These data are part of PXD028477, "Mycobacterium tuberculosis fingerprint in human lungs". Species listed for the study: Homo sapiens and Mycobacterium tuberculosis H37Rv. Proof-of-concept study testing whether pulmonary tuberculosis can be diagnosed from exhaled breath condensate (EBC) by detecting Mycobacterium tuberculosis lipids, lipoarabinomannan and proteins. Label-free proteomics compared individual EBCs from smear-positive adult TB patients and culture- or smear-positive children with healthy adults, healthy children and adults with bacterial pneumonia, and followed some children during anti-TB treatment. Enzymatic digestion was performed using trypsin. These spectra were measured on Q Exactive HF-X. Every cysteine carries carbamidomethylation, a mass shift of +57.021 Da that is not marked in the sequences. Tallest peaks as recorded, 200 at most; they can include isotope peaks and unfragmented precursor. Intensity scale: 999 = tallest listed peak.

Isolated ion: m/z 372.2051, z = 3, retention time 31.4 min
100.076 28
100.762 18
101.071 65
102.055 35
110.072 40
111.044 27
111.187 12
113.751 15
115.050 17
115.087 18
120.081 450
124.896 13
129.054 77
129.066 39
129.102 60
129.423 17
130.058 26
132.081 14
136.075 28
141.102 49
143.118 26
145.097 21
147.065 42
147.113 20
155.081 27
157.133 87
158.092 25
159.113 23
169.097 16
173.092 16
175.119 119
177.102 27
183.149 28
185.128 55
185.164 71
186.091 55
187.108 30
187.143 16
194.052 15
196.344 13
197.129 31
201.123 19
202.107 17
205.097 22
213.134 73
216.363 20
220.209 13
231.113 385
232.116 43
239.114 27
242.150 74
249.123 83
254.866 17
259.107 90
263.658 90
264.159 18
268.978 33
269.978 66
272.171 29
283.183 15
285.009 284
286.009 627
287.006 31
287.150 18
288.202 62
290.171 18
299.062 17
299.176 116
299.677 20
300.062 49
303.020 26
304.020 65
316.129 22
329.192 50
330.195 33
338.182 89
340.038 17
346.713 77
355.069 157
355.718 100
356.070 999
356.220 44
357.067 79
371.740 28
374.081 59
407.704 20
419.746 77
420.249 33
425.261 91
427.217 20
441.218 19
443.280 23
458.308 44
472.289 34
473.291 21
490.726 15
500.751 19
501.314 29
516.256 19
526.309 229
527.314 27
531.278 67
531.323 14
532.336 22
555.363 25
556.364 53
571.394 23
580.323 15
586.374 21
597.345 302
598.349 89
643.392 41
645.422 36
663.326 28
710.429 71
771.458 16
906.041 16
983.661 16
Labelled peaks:
mz,ion
175.119,y1 +R
288.202,y2 +L
425.261,y3 +H
213.134,y3²⁺
526.309,y4 +T
263.658,y4²⁺
597.345,y5 +A
299.176,y5²⁺
710.429,y6 +L
355.718,y6²⁺
419.746,y8²⁺ +GA
329.192,y9³⁺ +F
158.092,y1-NH3
580.323,y5-NH3
290.171,y5-H2O²⁺
346.713,y6-H2O²⁺
259.107,b2-H2O
316.129,b3-H2O
102.055,a1
249.123,a2
242.150,int(GAL)
110.072,imm H
120.081,imm F
264.159,y4²⁺ iso1
299.677,y5²⁺ iso1
356.220,y6²⁺ iso1
420.249,y8²⁺ iso1
527.314,y4 iso1
598.349,y5 iso1
Match: EFGALATHLR
Estimated confidence: 99%
PTMs: none | Elemental formula: C50H79N15O14 | Monoisotopic mass: 1113.5931 Da | Mass error: +0.3 ppm | Cleavages seen: 8 of 9 | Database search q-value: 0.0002 | Protein: Probable acyl-CoA dehydrogenase FadE10 (fadE10, P9WQF7) | Position in protein: 488-497 | Protein's organism: Mycobacterium tuberculosis | Measured neutral mass: 1113.593 Da | Order not fixed by the main ion series: G3-A4